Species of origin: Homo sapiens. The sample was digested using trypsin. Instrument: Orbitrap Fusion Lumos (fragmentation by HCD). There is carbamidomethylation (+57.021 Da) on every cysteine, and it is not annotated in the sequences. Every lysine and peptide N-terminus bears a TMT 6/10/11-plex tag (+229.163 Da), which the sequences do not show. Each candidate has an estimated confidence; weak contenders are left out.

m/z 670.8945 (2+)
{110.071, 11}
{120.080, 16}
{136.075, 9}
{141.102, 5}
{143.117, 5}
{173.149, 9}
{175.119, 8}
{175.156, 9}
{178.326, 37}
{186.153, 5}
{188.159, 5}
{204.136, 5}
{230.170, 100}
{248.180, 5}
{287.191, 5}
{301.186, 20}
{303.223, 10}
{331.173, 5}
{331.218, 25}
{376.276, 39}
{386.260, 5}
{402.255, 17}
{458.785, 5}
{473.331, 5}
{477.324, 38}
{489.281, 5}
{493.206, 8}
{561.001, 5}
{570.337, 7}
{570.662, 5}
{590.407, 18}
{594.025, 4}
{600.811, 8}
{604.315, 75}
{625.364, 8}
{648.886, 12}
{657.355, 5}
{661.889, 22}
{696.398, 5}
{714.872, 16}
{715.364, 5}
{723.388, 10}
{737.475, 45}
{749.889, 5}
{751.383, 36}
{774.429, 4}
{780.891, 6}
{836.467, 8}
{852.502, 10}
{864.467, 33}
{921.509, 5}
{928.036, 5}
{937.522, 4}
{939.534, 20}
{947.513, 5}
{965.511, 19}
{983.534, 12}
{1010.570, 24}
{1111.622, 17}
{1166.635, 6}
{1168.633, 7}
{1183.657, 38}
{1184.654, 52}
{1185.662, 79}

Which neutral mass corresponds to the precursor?
1339.774 Da, which is the difference m/z − 1.00728 multiplied by 2.

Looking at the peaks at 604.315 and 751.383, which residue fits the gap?
The gap is 147.068, which matches phenylalanine (F), residue mass 147.068.

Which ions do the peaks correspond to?
376.276,y1 +K
477.324,y2 +T
590.407,y3 +I
737.475,y4 +F
852.502,y5 +D
939.534,y6 +S
1010.570,y7 +A
331.218,b1 +T
402.255,b2 +A
604.315,b4 +SD
751.383,b5 +F
864.467,b6 +I
965.511,b7 +T
303.223,a1
723.388,a5
836.467,a6
937.522,a7
661.889,prec-H2O²⁺
120.080,F immonium
230.170,cleaved tag

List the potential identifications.
TASDFITK
Reliability: 0.99

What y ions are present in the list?
y1, y2, y3, y4, y5, y6 and y7.

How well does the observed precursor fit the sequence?
The deviation from the calculated m/z of 670.8949 is -0.6 ppm.